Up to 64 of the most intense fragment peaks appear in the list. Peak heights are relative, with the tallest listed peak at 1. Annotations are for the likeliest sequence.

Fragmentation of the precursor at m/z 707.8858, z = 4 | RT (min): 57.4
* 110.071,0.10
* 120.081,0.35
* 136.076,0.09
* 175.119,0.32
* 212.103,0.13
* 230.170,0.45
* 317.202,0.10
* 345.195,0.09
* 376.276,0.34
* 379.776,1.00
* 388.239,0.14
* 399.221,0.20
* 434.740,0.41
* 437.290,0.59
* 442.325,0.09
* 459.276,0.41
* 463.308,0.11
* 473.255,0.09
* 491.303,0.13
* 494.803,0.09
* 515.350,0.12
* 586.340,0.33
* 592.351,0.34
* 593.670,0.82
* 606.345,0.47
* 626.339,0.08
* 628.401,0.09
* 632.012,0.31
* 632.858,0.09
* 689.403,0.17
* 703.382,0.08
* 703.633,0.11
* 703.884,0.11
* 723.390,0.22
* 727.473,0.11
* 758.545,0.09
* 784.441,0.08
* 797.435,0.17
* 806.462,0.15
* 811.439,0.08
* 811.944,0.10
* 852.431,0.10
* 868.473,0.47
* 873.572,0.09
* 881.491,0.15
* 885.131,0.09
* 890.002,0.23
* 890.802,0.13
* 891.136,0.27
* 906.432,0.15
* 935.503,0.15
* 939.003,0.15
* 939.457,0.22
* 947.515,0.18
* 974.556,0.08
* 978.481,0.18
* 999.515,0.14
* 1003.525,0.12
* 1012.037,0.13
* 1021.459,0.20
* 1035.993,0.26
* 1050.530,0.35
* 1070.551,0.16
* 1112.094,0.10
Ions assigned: y1 = 175.119 | y4 = 758.545 | y4++ = 379.776 | y5 = 873.572 | y5++ = 437.290 | y6++ = 494.803 | y8++ = 632.858 | y13++ = 890.002 | y13+++ = 593.670 | y14++ = 947.515 | y14+++ = 632.012 | y15++ = 1012.037 | y17++ = 1112.094 | b1 = 317.202 | b2 = 388.239 | b3 = 459.276 | b4 = 606.345 | b6 = 806.462 | b7 = 935.503 | b8 = 1050.530 | b16++ = 978.481 | b17++ = 1035.993 | y2-NH3 = 515.350 | y13-NH3++ = 881.491 | y14-NH3++ = 939.003 | y15-NH3++ = 1003.525 | precursor-H2O++++ = 703.382 | precursor-NH3++++ = 703.633 | immonium F = 120.081 | whole tag = 230.170 | precursor-NH3++++ 13C = 703.884
Top hit: [+229.1629]-SAAFTVEN[+0.9840]GSTIRFEDDLIK[+229.1629]R
Confidence: near certain, 98%
Close rivals: n/a
Mods: a TMT 6/10/11-plex tag on the N-terminus, deamidation on N8 and a TMT 6/10/11-plex tag on K20 | Molecular formula: C119[13C]8H204N30[15N]2O40 | Theoretical neutral mass: 2827.5122 Da | Precursor error: +0.7 ppm | Share of listed intensity explained: 59% | Cleavages seen: 12 of 20 | Residues whose order the peaks leave open: T5-V6, G9-R13, F14-E15, L18-K20

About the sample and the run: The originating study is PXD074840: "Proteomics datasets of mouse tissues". Source organism: Mus musculus. Conditions of this sample: strain: C57BL/6N; sex: male and female mixed in TMT set. Proteolysis: trypsin. The fragmentation method was HCD, and the measurements were made on Orbitrap Exploris 240.